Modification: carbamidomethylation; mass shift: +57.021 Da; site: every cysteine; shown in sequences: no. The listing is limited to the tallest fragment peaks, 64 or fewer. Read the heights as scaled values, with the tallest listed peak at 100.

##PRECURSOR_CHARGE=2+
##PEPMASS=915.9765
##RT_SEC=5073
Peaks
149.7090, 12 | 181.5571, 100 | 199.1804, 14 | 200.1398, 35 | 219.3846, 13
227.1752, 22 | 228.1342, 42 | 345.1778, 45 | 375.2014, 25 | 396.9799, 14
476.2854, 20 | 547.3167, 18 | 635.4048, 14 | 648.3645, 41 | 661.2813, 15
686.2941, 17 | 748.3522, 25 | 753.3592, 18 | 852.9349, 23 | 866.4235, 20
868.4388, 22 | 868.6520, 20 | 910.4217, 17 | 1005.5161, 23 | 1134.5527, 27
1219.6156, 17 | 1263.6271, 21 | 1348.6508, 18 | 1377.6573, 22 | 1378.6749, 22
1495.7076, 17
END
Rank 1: ILVQNEEDEITATVTR
Estimated confidence: very high
Precursor error: +0.8 ppm | Intensity explained: 30% | Bond coverage: 9 of 15 | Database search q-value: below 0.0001 | From protein: Dedicator of cytokinesis protein 10 (Dock10, Q8BZN6) | Residues: 912-927 | Taxon: Mus musculus | Residues whose order the peaks leave open: D8-I10, T13-R16
Explained peaks:
* 476.29 = y4
* 547.32 = y5
* 648.36 = y6
* 1005.52 = y9
* 1134.55 = y10
* 1263.63 = y11
* 1377.66 = y12
* 753.36 = y13²⁺
* 227.18 = b2
* 199.18 = a2

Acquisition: Sampled organism(s): Mus musculus. Experimental condition: strain: immortalized bone-marrow-derived macrophages (iBMDM); material: cells; genotype: wild type; treatment: Pam3CSK4 priming then transfected Kdo2-lipid A (double stimulation); time: 6 h priming then 24 h transfection. The peptides result from digestion with trypsin. The instrument was LTQ Orbitrap Elite, and the fragmentation method was HCD.